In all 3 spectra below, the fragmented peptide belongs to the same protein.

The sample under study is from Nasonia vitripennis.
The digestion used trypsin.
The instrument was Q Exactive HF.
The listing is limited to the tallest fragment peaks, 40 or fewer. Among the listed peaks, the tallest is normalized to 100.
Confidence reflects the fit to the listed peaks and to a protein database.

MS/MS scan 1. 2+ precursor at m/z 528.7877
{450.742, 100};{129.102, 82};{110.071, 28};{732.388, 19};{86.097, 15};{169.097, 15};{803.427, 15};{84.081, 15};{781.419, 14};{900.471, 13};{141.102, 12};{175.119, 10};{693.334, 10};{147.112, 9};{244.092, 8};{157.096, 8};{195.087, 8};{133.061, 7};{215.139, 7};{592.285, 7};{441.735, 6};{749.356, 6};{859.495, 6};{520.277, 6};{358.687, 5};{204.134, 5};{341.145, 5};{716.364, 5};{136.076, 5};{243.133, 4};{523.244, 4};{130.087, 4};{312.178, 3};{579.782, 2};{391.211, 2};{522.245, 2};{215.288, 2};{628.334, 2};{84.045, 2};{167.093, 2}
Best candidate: GVPAGDVEKGK
ID confidence: almost certain
Annotated peaks:
- 84.045: imm. E-H2O
- 84.081: imm. K-NH3
- 129.102: a2+
- 130.087: y1-NH3+
- 141.102: int. PA-CO
- 147.112: y1+
- 157.096: b2+
- 169.097: int. PA
- 204.134: y2+
- 244.092: int. AGD
- 341.145: int. PAGD
- 441.735: y9-H2O++
- 450.742: y9++
- 520.277: precursor-NH3++
- 732.388: y7+
- 803.427: y8+
- 900.471: y9+

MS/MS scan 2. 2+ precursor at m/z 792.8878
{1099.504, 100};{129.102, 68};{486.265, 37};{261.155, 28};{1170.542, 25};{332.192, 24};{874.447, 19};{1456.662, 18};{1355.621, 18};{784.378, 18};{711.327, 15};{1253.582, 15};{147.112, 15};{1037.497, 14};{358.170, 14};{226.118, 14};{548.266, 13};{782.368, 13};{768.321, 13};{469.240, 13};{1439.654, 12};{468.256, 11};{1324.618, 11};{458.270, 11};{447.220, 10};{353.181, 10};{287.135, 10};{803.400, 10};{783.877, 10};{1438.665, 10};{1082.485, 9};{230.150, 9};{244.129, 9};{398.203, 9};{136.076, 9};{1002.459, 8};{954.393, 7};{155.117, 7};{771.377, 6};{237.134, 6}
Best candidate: KTGQAPGYAYTDANK
ID confidence: almost certain
Annotated peaks:
- 129.102: y1-H2O+
- 136.076: imm. Y
- 147.112: y1+
- 226.118: int. APG
- 230.150: b2+
- 244.129: y2-NH3+
- 261.155: y2+
- 287.135: int. TGQ
- 332.192: y3+
- 358.170: int. TGQA
- 398.203: b4-NH3+
- 447.220: y4+
- 458.270: a5+
- 468.256: b5-H2O+
- 469.240: b5-NH3+
- 486.265: b5+
- 548.266: y5+
- 711.327: y6+
- 782.368: y7+
- 783.877: precursor-H2O++
- 784.378: precursor-NH3++
- 803.400: b8+
- 874.447: b9+
- 1002.459: y9+
- 1037.497: b10+
- 1082.485: y10-NH3+
- 1099.504: y10+
- 1170.542: y11+
- 1253.582: b12+
- 1324.618: b13+
- 1355.621: y13+
- 1438.665: b14+
- 1439.654: y14-NH3+
- 1456.662: y14+

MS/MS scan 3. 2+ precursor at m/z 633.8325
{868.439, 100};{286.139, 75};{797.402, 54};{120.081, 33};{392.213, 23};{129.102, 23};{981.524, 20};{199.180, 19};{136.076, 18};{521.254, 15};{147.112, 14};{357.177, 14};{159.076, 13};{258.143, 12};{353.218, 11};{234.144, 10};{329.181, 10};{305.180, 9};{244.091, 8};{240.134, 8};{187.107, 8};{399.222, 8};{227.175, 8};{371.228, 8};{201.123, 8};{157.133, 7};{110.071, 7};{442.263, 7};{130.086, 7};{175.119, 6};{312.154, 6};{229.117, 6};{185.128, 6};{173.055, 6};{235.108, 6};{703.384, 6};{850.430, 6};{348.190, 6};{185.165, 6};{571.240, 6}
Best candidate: GDLIAYIESASK
ID confidence: almost certain
Annotated peaks:
- 129.102: y1-H2O+
- 130.086: y1-NH3+
- 136.076: imm. Y
- 147.112: y1+
- 157.133: int. IA-CO
- 159.076: int. SA
- 173.055: b2+
- 185.128: int. IA
- 199.180: int. LI-CO
- 201.123: int. DL-CO
- 227.175: int. LI
- 229.117: int. DL
- 234.144: y2+
- 235.108: int. AY
- 258.143: a3+
- 286.139: b3+
- 305.180: y3+
- 348.190: int. IAY
- 371.228: a4+
- 392.213: y4+
- 399.222: b4+
- 521.254: y5+
- 797.402: y7+
- 850.430: y8-H2O+
- 868.439: y8+
- 981.524: y9+

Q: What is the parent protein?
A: Cytochrome c domain-containing protein (100118315, A0A7M7GB81).

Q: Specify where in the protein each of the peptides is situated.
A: GVPAGDVEKGK (2-12), KTGQAPGYAYTDANK (44-58), GDLIAYIESASK (97-108).

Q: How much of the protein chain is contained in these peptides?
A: 38 out of 108 residues (35%).